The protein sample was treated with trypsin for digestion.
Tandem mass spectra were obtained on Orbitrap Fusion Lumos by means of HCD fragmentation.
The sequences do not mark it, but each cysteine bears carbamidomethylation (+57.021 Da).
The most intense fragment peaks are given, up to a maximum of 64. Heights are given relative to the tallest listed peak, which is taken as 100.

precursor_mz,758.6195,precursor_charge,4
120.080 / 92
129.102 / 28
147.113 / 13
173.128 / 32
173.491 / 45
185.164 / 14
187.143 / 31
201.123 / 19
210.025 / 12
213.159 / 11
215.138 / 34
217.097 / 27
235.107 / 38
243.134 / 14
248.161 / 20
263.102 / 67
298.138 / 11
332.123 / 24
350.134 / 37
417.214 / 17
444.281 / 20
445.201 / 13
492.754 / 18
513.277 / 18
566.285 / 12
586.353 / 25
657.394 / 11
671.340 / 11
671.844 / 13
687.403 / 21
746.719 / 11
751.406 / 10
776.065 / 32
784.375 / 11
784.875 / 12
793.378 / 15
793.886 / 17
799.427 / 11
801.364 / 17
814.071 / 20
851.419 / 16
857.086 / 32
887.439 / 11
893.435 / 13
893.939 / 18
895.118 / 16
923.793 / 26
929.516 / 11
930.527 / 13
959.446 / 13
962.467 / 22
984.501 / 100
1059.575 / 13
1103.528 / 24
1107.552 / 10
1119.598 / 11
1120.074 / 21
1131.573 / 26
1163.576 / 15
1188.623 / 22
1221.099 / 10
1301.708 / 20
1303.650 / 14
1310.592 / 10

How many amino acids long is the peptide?
The peptide has 26 residues.

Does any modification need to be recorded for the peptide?
Negative.

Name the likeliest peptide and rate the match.
FDSLEDSPEEREPLQKFPDDVNPVTK
Assignment confidence: 0.99
Lower-ranked matches: none found

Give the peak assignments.
imm F 120.08 | y1-18 129.10 | y1 147.11 | internal-SL-28 173.13 | internal-SL 201.12 | internal-LE-28 215.14 | a2 235.11 | internal-LE 243.13 | y2 248.16 | b2 263.10 | b3-18 332.12 | b3 350.13 | y4 444.28 | y9^2 492.75 | y10^2 566.29 | y6 657.39 | y23^4 671.34 | y19^3 746.72 | y14^2 799.43 | y21^3 814.07 | y22^3 857.09 | y8 887.44 | y24^3 923.79 | y9 984.50 | y10 1131.57